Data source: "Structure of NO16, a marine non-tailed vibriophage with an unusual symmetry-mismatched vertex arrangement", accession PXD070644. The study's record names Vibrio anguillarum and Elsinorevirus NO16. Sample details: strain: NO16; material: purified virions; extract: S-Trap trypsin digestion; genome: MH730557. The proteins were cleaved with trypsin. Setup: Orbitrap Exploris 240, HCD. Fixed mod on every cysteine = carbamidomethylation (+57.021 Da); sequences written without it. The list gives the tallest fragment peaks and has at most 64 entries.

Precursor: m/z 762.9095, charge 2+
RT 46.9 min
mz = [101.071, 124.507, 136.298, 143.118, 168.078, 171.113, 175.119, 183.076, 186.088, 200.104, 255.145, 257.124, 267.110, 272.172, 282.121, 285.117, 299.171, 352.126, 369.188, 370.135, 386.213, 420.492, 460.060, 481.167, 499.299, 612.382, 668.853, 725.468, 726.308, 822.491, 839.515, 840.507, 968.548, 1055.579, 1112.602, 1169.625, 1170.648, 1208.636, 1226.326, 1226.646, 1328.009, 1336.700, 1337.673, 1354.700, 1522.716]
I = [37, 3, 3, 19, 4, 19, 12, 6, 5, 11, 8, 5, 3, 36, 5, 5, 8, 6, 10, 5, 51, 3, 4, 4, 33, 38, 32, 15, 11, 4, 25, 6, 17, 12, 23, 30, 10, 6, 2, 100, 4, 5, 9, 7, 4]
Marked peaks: 175.119 y1+ +R | 272.172 y2+ +P | 386.213 y3+ +N | 499.299 y4+ +I | 612.382 y5+ +L | 725.468 y6+ +L | 839.515 y7+ +N | 968.548 y8+ +E | 1055.579 y9+ +S | 1112.602 y10+ +G | 1169.625 y11+ +G | 1226.646 y12+ +G | 1354.700 y13+ +Q | 171.113 b2+ +VA | 299.171 b3+ +Q | 255.145 y2-NH3+ | 369.188 y3-NH3+ | 822.491 y7-NH3+ | 1208.636 y12-H2O+ | 1336.700 y13-H2O+ | 1337.673 y13-NH3+ | 668.853 y13-H2O++ | 143.118 a2+ | 186.088 int. QG | 200.104 int. AQ | 257.124 int. AQG | 101.071 imm Q
Possible identities: {"VAQGGGSENLLINPR": 0.99}
Modifications: none; Elemental formula: C64H109N21O22; Mass error: -0.8 ppm; Matched intensity: 87%; Bonds covered: 13 of 14; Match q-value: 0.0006; Peptide ends: one end was not made by the enzyme; Stretches of unproven order: V1-A2